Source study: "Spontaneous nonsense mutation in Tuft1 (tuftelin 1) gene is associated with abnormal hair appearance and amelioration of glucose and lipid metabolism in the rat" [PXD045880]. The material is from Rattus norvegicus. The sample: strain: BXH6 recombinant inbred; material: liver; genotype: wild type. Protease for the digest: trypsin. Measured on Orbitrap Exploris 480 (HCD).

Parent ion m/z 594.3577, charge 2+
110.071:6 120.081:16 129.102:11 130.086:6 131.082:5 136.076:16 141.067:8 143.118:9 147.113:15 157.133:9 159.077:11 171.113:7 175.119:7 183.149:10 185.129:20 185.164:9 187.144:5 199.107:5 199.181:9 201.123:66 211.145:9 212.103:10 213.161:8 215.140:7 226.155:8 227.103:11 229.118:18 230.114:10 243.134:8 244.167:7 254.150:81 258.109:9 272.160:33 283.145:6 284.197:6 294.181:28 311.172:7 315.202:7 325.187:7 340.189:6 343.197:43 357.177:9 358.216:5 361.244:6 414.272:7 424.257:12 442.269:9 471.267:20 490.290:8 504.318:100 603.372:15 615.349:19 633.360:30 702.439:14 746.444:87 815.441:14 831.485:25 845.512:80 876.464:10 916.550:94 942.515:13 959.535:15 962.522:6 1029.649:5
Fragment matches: {"y1": 147.11, "y2": 294.18, "y4": 504.32, "y5": 633.36, "y6": 746.44, "y7": 845.51, "y8": 916.55, "b2": 159.08, "b3": 272.16, "b4": 343.20, "b5": 442.27, "y1-H2O": 129.10, "y1-NH3": 130.09, "y5-H2O": 615.35, "b2-H2O": 141.07, "b3-H2O": 254.15, "b4-H2O": 325.19, "b5-H2O": 424.26, "a2": 131.08, "a3": 244.17, "a4": 315.20, "a5": 414.27, "int AV-CO": 143.12, "int IA-CO": 157.13, "int AV": 171.11, "int PI-CO": 183.15, "int IA": 185.13, "int VI-CO": 185.16, "int TI-CO": 187.14, "int EP-CO": 199.11, "int PI": 211.15, "int VI": 213.16, "int TI": 215.14, "int EP": 227.10, "int IE": 243.13, "int IAV": 284.20, "int IEP": 340.19, "imm F": 120.08}
Peptide matches:
1. GTIAVIEPIFK	very high
PTMs: none | Formula: C57H94N12O15 | Explained intensity: 72% | Bonds covered: 8 of 10 | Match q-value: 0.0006 | Observed mass: 1186.701 Da